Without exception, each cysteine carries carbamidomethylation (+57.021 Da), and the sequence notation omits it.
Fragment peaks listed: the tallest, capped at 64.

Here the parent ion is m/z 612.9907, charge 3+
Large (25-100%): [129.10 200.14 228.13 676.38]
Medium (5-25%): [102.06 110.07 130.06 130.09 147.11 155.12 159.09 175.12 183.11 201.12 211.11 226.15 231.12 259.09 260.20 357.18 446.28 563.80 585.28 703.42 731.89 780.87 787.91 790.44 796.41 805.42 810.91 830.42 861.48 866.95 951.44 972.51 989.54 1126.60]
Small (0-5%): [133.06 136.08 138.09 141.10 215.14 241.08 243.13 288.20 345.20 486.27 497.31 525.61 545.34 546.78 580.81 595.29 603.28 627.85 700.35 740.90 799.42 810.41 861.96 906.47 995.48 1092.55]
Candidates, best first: {"NLEEPKHQASGTVWLK": "99%"}
Modifications: none
Molecular formula: C82H129N23O25
Calculated mass: 1835.9530 Da
Bond coverage: 14 of 15
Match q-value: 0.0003
Protein match: Integrin alpha-7 (ITGA7, Q13683)
Position in protein: 593-608
Observed mass: 1835.950 Da
Stretches of unproven order: G11-T12
Assigned peaks:
  200.14 a2
  129.10 y1-H2O
  676.38 y12^2+
  228.13 b2
  861.48 y8
  805.42 y14^2+
  147.11 y1
  159.09 imm. W
  563.80 y10^2+
  796.41 y14-H2O^2+
  226.15 int PK
  1126.60 y10
  260.20 y2
  731.89 y13-H2O^2+
  183.11 int TV-H2O
  790.44 y7
  446.28 y3
  989.54 y9
  130.09 y1-NH3
  357.18 b3
  110.07 imm. H
  102.06 imm. E
  830.42 b7-H2O
  703.42 y6
  211.11 b2-NH3
  259.09 int EE
  201.12 int TV
  972.51 y9-NH3
  740.90 y13^2+
  215.14 int LE-CO
  545.34 y4
  243.13 int LE
  861.96 y15^2+
  486.27 y9-H2O^2+
  627.85 y11^2+
  241.08 int EE-H2O

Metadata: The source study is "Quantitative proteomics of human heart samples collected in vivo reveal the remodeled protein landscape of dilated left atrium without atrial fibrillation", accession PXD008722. The sample is from Homo sapiens. The sample: material: right atrium biopsy; clinical group: mitral valve regurgitation; fraction: 12. Digestion: trypsin. Recorded with HCD fragmentation (instrument: Q Exactive).